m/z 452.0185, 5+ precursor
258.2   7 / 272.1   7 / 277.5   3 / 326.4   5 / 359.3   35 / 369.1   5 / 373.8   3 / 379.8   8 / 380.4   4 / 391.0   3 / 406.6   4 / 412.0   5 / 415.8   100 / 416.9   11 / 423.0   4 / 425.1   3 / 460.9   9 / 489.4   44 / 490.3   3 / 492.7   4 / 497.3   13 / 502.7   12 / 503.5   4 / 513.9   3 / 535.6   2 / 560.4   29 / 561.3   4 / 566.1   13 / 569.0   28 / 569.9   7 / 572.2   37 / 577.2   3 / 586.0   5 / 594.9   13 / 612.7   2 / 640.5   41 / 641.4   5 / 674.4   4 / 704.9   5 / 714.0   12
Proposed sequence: RDPC(pam)PHQVDC(cam)FLSRPTEK
Estimated confidence: leaning
Neutral mass: 2255.056 Da
Peaks accounted for: 359.3: y_6++, 415.8: y_7++, 489.4: y_8++, 569.0: y_9++, 572.2: y_14+++, 369.1: b_3, 502.7: b_8++, 714.0: b_11++, 594.9: b_14+++, 258.2: y_2-H2O, 566.1: y_14-H2O+++, 560.4: b_9++ or y_9-H2O++, 640.5: b_10++ or b_5

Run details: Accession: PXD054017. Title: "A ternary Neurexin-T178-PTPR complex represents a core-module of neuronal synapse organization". Species in the dataset: Mus musculus and Rattus norvegicus. Sample conditions: material: brain membrane fraction; treatment: affinity purification with anti-XKR6; method: Orbitrap Elite, CID top10. Protein digestion was performed with trypsin. Fragment masses are of low resolution, good to about 0.5 m/z.